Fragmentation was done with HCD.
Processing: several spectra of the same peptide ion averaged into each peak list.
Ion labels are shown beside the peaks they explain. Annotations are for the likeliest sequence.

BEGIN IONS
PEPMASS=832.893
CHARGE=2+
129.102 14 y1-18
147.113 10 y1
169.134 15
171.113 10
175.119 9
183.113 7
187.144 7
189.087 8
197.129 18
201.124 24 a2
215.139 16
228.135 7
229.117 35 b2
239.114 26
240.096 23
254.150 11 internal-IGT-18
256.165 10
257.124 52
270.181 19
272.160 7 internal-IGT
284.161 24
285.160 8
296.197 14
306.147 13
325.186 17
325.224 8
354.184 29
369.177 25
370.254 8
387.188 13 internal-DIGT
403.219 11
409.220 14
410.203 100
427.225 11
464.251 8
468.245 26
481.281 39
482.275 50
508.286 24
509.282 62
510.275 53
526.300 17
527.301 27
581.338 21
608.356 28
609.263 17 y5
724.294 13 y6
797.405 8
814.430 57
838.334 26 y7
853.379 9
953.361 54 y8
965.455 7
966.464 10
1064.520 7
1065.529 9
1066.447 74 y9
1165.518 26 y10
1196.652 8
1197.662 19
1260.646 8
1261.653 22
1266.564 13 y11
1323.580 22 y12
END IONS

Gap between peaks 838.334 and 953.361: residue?
Delta = 115.027; match: aspartate (D) (residue mass 115.027).

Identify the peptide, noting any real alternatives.
IDIGTVIDNDNC(cam)TSK 99%

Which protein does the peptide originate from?
UPF0381 protein YiiS (yiiS, P32162), residues 15 to 29.